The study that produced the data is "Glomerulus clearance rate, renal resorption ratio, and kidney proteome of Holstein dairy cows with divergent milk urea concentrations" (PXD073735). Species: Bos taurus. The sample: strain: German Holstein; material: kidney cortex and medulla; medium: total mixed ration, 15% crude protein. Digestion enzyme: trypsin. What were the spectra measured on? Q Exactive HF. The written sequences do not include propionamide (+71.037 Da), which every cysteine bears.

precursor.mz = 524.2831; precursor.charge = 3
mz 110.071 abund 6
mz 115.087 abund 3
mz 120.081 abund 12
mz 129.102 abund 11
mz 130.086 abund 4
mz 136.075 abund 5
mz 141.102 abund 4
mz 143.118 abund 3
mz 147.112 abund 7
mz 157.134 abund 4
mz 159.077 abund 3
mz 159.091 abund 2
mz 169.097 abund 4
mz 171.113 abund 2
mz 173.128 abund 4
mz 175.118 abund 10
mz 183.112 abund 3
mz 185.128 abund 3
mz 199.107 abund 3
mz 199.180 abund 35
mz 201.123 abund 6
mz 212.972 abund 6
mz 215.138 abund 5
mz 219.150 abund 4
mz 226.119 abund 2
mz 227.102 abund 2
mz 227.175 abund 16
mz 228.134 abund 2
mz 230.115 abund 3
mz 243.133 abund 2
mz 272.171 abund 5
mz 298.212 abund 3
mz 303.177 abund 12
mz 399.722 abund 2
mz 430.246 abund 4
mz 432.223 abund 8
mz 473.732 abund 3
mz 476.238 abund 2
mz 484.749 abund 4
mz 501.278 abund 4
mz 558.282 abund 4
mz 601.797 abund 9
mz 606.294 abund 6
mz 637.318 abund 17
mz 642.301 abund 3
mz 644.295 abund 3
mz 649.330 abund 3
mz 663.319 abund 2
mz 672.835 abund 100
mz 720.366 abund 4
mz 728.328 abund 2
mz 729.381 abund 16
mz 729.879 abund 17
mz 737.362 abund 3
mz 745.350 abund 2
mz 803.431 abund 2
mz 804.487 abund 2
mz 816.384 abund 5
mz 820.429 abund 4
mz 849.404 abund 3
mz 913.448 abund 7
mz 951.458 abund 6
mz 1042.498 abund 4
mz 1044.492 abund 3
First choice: ILAASFPARPDEQR (99%)
Formula: C69H111N21O21 | Calculated monoisotopic mass: 1569.8263 Da | Precursor mass error: +0.7 ppm | Intensity explained: 66% | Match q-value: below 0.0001 | Taxon: Bos taurus | Order taken from the database: P7-R9, P10-D11
Peak assignments:
672.835 y12++
199.180 a2
637.318 y11++
729.879 y13++ iso1
227.175 b2
729.381 y13++
120.081 immonium F
303.177 y2
175.118 y1
601.797 y10++
432.223 y3
951.458 y8-NH3
484.749 y8++
169.097 internal PA
558.282 y9++
157.134 internal LA-CO
141.102 internal PA-CO
720.366 y13-H2O++
185.128 internal LA
159.077 internal AS
298.212 b3
644.295 y5
230.115 internal AAS
476.238 y8-NH3++